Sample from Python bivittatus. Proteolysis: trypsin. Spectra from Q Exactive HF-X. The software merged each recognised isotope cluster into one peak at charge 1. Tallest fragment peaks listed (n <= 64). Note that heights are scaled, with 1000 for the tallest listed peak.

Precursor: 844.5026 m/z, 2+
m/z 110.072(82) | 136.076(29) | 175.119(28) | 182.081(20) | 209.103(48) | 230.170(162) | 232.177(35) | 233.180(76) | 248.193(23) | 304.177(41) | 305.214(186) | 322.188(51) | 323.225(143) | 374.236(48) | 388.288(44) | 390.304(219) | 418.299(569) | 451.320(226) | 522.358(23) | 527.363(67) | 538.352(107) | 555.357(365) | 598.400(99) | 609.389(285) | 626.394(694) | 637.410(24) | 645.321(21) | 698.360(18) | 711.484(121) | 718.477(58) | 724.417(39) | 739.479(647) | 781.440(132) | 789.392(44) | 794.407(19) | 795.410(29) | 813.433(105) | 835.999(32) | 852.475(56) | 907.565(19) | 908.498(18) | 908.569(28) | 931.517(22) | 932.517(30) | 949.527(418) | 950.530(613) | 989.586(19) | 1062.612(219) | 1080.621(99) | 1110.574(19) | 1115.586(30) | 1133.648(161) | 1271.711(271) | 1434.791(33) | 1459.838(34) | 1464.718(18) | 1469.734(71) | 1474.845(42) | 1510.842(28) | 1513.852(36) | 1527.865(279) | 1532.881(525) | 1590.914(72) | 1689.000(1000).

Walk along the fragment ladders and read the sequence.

The neutral mass of the precursor (m/z 844.5026, 2+) is 1686.991 Da.

The y ladder begins at 19.018 (water plus a proton) and is read from the C-terminus:
y1 451.320: +432.302 = K(+304.21)
y2 538.352: +87.032 = S
y3 609.389: +71.037 = A
y4 724.417: +115.028 = D
y5 781.440: +57.023 = G
y6 852.475: +71.035 = A
y7 949.527: +97.052 = P
y8 1062.612: +113.085 = L/I
y9 1133.648: +71.036 = A
Mass difference, last y ion to MH+: 554.35 = tentatively H + L/I, after taking off the terminal +304.21, order unknown

b series read N-terminus first; origin at a proton (1.007):
b1 418.299: +417.292 = L/I with the terminal +304.21
b2 555.357: +137.058 = H
b3 626.394: +71.037 = A
b4 739.479: +113.085 = L/I
b6 907.565: +168.086 = tentatively A + P, order unknown

Spectrum assigned to [TMTpro]-IHALPAGDASK[TMTpro] (calc. 1686.991 Da). The masses do not tell L from I, so that choice is not read from the ladders.

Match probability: 99%
Marked peaks: y1 451.320; y2 538.352; y3 609.389; y4 724.417; y5 781.440; y6 852.475; y7 949.527; y8 1062.612; y9 1133.648; b1 418.299; b2 555.357; b3 626.394; b4 739.479; b6 907.565; y7-H2O 931.517; a1 390.304; a2 527.363; a3 598.400; a4 711.484; int HA 209.103; int HAL 322.188; imm(H) 110.072; intact tag 305.214